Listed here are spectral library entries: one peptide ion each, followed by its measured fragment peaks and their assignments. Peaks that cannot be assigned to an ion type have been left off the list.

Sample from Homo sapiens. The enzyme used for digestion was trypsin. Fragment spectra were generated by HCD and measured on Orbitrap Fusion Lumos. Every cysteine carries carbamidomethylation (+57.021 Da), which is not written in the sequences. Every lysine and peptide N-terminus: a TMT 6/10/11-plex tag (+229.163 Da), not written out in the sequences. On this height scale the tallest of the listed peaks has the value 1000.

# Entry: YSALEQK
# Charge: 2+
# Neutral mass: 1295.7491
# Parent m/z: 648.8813
Mass	norm. int.	Ion
136.075	260	immonium Y
230.170	1000	tag ion
365.238	67	a1
376.277	275	y1
393.235	115	b1
480.266	83	b2
504.336	147	y2
523.316	62	a3
551.306	148	b3
633.380	105	y3
664.387	90	b4
746.461	90	y4
765.432	52	a5
793.433	208	b5
817.507	78	y5
904.535	178	y6
921.491	100	b6
Chance of being right: 99%

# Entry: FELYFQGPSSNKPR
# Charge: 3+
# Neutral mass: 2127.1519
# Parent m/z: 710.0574
Mass	norm. int.	Ion
120.080	529	immonium F
136.075	328	immonium Y
175.118	147	y1
230.169	1000	tag ion
255.144	106	y2-NH3
272.171	240	y2
349.243	83	a1
377.236	209	b1
506.280	442	b2
507.794	101	y7^2
508.300	128	y7^2 13C
536.303	198	y8^2
591.821	78	y9-NH3^2
619.363	557	b3
629.424	92	y3
704.386	305	precursor-NH3^3
754.429	83	a4
782.427	751	b4
811.949	89	y12^2
830.503	95	y5
867.447	75	y13-H2O^2
901.495	113	a5
917.534	126	y6
929.494	379	b5
1014.581	205	y7
1054.573	108	y8-NH3
1071.604	528	y8
1114.562	116	b7
1199.656	147	y9
Chance of being right: 99%

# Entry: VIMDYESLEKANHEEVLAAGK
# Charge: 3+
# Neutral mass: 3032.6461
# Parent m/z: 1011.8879
Mass	norm. int.	Ion
110.071	79	immonium H
230.170	1000	tag ion
301.244	345	a1
329.238	609	b1
376.276	123	y1
433.297	299	y2
442.323	280	b2
504.335	389	y3
573.362	82	b3
575.371	391	y4
688.391	303	b4
787.521	144	y6
833.946	96	b10^2
863.008	102	y12^2
916.561	125	y7
980.501	152	b6
1006.222	121	precursor-NH3^3
1006.554	378	precursor-NH3^3 13C
1027.597	87	y15^2
1045.609	198	y8
1067.537	91	b7
1124.076	90	b15^2
1173.625	132	b16^2
1182.664	82	y9
1183.666	101	y9 13C
Chance of being right: 99%